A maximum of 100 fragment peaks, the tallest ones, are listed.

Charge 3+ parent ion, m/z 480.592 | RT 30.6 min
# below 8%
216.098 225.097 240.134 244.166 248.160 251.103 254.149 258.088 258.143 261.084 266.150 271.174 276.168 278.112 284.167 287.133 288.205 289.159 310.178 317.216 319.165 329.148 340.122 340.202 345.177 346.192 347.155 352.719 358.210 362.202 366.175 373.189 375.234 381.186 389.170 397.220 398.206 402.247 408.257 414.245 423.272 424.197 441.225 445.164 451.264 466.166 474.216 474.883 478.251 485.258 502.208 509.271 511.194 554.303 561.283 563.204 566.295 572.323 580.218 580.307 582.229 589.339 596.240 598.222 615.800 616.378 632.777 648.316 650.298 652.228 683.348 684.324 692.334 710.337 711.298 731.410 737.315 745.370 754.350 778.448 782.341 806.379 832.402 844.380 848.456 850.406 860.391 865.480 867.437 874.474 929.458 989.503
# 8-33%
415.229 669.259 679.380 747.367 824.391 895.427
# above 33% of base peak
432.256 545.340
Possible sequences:
1. LLSHN(+0.98)GSNAIGSLR (98%)
PTMs: deamidation on N5
Theoretical neutral mass: 1438.7528 Da
Explained intensity: 48%
Bond coverage: 8 of 13
Observed mass: 1438.754 Da
Order taken from the database: L1-H4, G6-S7, L13-R14
Assigned peaks: internal SH at 225.097, internal IGS-H2O at 240.134, internal IGS at 258.143, y2-NH3 at 271.174, y2 at 288.205, y3-NH3 at 358.210, y3 at 375.234, y4-H2O at 414.245, y4-NH3 at 415.229, a4 at 423.272, y4 at 432.256, b4 at 451.264, y5 at 545.340, b5 at 566.295, y6 at 616.378, b7-H2O at 692.334, b7 at 710.337, b8-H2O at 806.379, b8 at 824.391, a9 at 867.437, y9 at 874.474, b9 at 895.427, y10 at 989.503

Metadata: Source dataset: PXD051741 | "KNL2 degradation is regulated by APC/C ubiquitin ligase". The sample under study is from Arabidopsis thaliana. Protein cleavage by trypsin. Measurements were performed with maXis as the instrument.